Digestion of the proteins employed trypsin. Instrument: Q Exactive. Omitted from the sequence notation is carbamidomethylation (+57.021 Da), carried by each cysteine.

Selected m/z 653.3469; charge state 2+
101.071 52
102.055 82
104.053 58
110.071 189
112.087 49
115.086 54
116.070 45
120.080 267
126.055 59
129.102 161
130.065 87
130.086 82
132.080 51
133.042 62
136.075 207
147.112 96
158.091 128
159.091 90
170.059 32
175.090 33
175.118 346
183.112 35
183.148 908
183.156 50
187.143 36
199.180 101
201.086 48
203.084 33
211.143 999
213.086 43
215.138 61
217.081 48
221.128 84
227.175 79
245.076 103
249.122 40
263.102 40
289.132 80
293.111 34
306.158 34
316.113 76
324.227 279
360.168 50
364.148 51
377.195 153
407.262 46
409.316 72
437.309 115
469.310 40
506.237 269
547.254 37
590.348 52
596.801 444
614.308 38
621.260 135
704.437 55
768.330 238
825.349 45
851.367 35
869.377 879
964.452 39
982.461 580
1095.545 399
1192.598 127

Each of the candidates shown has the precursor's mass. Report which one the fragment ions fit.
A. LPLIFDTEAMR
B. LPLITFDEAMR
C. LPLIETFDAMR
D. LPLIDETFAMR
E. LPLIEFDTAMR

LPLITFDEAMR (B). Count of matched b and y ions: 12 for A, 14 for B, 11 for C, 11 for D and 11 for E.

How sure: 99%
Assigned peaks: 211.143: b2; 183.148: a2; 869.377: y7; 982.461: y8; 596.801: y10++; 1095.545: y9; 175.118: y1; 324.227: b3; 506.237: y4; 120.080: immonium F; 768.330: y6; 377.195: y3; 621.260: y5; 158.091: y1-NH3; 1192.598: y10; 437.309: b4; 245.076: int(DE); 199.180: int(LI-CO); 221.128: int(TF-CO); 102.055: immonium E; 289.132: y2-NH3; 227.175: int(LI); 316.113: int(DEA); 409.316: a4; 215.138: int(IT); 104.053: immonium M; 364.148: int(TFD); 360.168: y3-NH3; 112.087: immonium R-NH3; 217.081: int(DE-CO); 201.086: int(EA); 263.102: int(FD); 249.122: int(TF); 964.452: y8-H2O; 187.143: int(IT-CO); 851.367: y7-H2O; 306.158: y2; 203.084: int(AM); 175.090: int(AM-CO)